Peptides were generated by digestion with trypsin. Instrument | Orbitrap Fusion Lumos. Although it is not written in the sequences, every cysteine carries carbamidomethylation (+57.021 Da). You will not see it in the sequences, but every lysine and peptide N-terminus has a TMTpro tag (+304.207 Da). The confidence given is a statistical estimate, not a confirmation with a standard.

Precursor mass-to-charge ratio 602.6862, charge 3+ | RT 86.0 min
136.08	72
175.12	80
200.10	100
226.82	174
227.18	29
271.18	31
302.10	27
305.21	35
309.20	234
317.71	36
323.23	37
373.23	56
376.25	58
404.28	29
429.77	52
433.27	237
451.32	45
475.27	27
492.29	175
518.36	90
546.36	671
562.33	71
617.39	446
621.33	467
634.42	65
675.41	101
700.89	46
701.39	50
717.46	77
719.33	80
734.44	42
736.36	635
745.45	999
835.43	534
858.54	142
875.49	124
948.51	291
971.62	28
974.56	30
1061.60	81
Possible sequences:
#1 AGIAQILVN[Deamidated]EGFIR, 99%
Mods: deamidation on N9; Chemical formula: C76[13C]7H137N19[15N]2O23; Share of listed intensity explained: 81%; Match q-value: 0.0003; Observed mass: 1805.037 Da; Order not fixed by the main ion series: G11-I13
Ions assigned:
y1: 175.12
AQ internal: 200.10
IL internal: 227.18
y2-NH3: 271.18
N[Deamidated]EG internal: 302.10
cleaved tag: 305.21
b1: 376.25
b2: 433.27
y4-NH3: 475.27
y4: 492.29
a3: 518.36
b3: 546.36
b4: 617.39
y5: 621.33
a5: 717.46
y6-NH3: 719.33
y6: 736.36
b5: 745.45
y7: 835.43
b6: 858.54
y8: 948.51
b7: 971.62
y9: 1061.60